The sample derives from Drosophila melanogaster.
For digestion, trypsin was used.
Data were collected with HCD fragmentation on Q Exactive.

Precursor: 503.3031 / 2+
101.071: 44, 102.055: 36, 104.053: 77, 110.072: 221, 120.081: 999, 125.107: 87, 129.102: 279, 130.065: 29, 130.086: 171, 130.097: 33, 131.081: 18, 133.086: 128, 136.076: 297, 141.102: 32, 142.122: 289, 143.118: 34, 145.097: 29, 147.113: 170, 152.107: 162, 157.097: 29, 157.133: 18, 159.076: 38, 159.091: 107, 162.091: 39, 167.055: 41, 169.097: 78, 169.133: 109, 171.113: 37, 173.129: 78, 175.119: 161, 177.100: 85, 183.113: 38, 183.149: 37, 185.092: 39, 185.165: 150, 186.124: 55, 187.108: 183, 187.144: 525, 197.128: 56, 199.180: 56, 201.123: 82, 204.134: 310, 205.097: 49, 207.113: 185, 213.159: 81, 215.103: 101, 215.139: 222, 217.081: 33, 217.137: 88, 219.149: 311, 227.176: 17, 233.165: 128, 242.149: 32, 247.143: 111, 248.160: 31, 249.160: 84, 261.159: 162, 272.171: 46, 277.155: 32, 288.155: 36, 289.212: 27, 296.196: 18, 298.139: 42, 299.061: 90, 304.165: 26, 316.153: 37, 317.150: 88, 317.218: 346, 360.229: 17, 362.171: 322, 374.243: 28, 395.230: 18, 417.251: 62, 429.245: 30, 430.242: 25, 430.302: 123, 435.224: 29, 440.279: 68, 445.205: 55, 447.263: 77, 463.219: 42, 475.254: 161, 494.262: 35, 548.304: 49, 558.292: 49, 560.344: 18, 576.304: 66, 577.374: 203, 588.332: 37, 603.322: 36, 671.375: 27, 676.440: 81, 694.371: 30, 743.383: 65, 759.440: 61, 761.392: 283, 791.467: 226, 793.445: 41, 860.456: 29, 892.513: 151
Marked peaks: {"147.113": "y1 +K", "204.134": "y2 +G", "317.218": "y3 +I", "430.302": "y4 +I", "577.374": "y5 +F", "676.440": "y6 +V", "791.467": "y7 +N[Deamidated]", "892.513": "y8 +T", "215.139": "b2 +LT", "576.304": "b5 +N[Deamidated]VF", "129.102": "y1-H2O", "130.086": "y1-NH3", "186.124": "y2-H2O", "187.108": "y2-NH3", "560.344": "y5-NH3", "197.128": "b2-H2O", "558.292": "b5-H2O", "671.375": "b6-H2O", "187.144": "a2", "548.304": "a5", "298.139": "internal-TN[Deamidated]V-H2O", "316.153": "internal-TN[Deamidated]V", "360.229": "internal-VFI", "362.171": "internal-N[Deamidated]VF", "374.243": "internal-FII", "463.219": "internal-TN[Deamidated]VF", "475.254": "internal-N[Deamidated]VFI", "120.081": "immonium F"}
Top candidate: LTN[Deamidated]VFIIGK
Probability correct: 99%
Competing matches: nothing close
Modified residues: deamidation on N3; Elemental formula: C48H80N10O13; Calculated mass: 1004.5906 Da; Precursor mass error: +1.0 ppm; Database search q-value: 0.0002; Source protein: Small ribosomal subunit protein eS4 (RpS4, P41042); Protein positions: 222-230; Measured neutral mass: 1004.592 Da